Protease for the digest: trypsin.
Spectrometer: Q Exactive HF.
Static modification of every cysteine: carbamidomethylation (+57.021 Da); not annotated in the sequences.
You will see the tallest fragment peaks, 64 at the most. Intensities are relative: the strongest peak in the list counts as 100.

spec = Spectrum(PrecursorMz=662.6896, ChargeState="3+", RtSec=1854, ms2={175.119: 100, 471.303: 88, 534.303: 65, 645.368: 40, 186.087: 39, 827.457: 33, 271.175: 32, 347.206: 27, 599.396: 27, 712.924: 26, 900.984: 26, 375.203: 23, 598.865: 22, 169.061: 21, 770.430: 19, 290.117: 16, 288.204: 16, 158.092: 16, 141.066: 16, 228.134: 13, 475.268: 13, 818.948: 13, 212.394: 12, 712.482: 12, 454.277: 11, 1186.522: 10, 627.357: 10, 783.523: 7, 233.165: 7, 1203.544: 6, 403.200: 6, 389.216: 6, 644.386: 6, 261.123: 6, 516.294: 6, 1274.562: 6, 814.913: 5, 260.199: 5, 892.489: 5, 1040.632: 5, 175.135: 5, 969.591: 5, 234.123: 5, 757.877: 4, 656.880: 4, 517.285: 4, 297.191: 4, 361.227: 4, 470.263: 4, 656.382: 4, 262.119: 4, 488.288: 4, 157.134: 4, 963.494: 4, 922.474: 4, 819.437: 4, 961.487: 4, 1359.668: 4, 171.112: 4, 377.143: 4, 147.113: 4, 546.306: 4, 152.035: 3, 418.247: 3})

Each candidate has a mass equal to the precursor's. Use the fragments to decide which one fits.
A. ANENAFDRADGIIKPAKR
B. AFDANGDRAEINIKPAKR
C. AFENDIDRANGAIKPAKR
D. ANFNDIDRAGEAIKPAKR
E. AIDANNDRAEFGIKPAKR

The answer is D. In terms of matched b and y ions, the counts are 7 for A, 5 for B, 7 for C, 16 for D and 5 for E.

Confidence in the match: secure
Fragment annotation: 158.092: a2, 169.061: b2-NH3, 175.119: y1, 186.087: b2, 234.123: NF-CO internal, 262.119: NF internal, 297.191: KPA internal, 377.143: FND internal, 454.277: y4-NH3, 471.303: y4, 598.865: y11 2+, 599.396: y5, 656.382: y12 2+, 656.880: y12 2+ isotope, 712.482: y6, 712.924: y13 2+, 770.430: y14 2+, 783.523: y7, 818.948: y15-NH3 2+, 827.457: y15 2+, 892.489: y16-NH3 2+, 900.984: y16 2+, 969.591: y9, 1040.632: y10, 1186.522: b11-NH3, 1203.544: b11, 1274.562: b12